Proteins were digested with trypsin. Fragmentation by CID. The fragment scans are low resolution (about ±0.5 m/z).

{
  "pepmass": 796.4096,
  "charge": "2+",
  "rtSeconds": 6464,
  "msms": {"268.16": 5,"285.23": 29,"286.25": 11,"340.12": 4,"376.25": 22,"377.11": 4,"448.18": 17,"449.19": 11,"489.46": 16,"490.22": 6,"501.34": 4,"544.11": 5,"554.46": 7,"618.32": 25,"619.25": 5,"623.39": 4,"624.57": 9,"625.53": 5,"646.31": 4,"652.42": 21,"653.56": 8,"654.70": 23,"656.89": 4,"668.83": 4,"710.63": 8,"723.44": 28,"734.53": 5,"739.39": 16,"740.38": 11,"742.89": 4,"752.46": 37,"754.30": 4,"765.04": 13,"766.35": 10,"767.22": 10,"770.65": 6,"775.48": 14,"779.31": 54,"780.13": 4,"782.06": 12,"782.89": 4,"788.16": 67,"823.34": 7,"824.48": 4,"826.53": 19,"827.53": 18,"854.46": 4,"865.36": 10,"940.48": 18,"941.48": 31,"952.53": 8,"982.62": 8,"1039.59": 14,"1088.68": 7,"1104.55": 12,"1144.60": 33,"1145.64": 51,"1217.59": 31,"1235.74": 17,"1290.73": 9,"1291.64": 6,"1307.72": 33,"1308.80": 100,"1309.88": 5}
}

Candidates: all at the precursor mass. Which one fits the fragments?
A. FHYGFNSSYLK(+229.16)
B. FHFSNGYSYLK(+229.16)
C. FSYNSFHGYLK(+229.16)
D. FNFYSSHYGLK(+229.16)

Pick A, FHYGFNSSYLK(+229.16).

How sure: 0.99
Ions assigned:
376.25: y1
489.46: y2
652.42: y3
739.39: y4
826.53: y5
1144.60: y8
1307.72: y9
654.70: y9++
285.23: b2
448.18: b3
766.35: b6
1290.73: y9-NH3
268.16: b2-NH3
940.48: y6 or b8
377.11: y1 iso1
653.56: y3 iso1
1291.64: y9-NH3 iso1